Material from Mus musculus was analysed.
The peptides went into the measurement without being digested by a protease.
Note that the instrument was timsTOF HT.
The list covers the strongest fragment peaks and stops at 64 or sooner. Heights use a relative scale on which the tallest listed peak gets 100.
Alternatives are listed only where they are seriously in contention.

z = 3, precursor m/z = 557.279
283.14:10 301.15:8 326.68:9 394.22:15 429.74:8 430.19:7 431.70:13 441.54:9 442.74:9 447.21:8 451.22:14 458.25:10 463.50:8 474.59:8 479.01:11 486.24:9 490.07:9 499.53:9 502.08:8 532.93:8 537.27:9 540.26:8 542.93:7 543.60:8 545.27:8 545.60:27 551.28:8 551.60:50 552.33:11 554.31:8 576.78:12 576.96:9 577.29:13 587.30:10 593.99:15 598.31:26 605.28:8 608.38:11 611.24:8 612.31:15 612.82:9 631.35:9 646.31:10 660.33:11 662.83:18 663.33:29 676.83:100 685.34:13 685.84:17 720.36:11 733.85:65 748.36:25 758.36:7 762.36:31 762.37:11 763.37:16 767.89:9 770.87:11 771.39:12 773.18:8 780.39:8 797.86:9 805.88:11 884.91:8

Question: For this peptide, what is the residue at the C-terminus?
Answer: K, lysine.

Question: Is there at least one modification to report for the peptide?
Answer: Nope.

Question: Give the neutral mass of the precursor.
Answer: Result 1668.815 Da; calc: (m/z − 1.00728) × 3.

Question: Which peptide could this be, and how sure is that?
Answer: RMLTERMFSAENGK
Posterior probability: 99%

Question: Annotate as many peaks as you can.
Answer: {"y3-NH3": 301.15, "b6++": 394.22, "y4-NH3": 430.19, "y4": 447.21, "b7-NH3++": 451.22, "precursor-H2O+++": 551.28, "precursor-NH3+++": 551.60, "b9++": 576.78, "y6": 605.28, "b10++": 612.31, "b11++": 676.83, "b12++": 733.85, "y13-H2O++": 748.36, "b13++": 762.36}

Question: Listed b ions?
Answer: b6, b9, b10, b11, b12 and b13.

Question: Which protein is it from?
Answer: Transaldolase (Taldo1, Q93092), residues 324 to 337.